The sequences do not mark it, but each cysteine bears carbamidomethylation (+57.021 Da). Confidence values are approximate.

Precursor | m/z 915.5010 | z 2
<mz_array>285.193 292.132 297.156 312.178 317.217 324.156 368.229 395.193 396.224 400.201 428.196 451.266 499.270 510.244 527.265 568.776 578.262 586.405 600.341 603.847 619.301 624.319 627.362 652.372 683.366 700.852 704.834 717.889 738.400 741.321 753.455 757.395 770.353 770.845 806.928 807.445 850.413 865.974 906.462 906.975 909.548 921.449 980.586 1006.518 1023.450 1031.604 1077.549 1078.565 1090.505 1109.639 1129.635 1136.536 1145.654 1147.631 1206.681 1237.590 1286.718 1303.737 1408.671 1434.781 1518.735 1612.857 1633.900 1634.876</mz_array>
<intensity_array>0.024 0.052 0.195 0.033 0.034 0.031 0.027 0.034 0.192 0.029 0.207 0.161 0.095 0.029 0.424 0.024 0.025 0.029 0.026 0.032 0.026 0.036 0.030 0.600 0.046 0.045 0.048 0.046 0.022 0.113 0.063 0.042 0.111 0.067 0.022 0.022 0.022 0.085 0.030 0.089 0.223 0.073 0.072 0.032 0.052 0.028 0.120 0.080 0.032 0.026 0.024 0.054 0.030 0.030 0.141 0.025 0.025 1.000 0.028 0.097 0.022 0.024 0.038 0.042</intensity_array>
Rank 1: VPAQMPPEAPPELVAKR (secure)
Theoretical neutral mass: 1828.9869 Da; Error: +0.3 ppm; Share of listed intensity explained: 67%; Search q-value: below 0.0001; Precursor neutral mass: 1828.987 Da; Stretches of unproven order: P2-Q4, P10-E12, L13-R17
What each peak is: 297.156 [internal PAQ], 324.156 [internal PPE], 368.229 [a4], 395.193 [internal PPEA], 396.224 [b4], 428.196 [internal PAQM], 499.270 [a5], 510.244 [b5-NH3], 527.265 [b5], 586.405 [y5], 603.847 [y11++], 624.319 [b6], 652.372 [y12++], 717.889 [y13++], 850.413 [b8], 865.974 [y16++], 909.548 [y8], 921.449 [b9], 980.586 [y9], 1109.639 [y10], 1206.681 [y11], 1286.718 [y12-NH3], 1303.737 [y12], 1434.781 [y13]

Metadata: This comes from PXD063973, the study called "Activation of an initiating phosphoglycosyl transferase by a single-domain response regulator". This sample is of Myxococcus xanthus DK 1622 origin. Sample conditions: strain: DK1622 background; material: cells. Enzymatic digestion was performed using trypsin. Measured on Orbitrap Exploris 480 (HCD).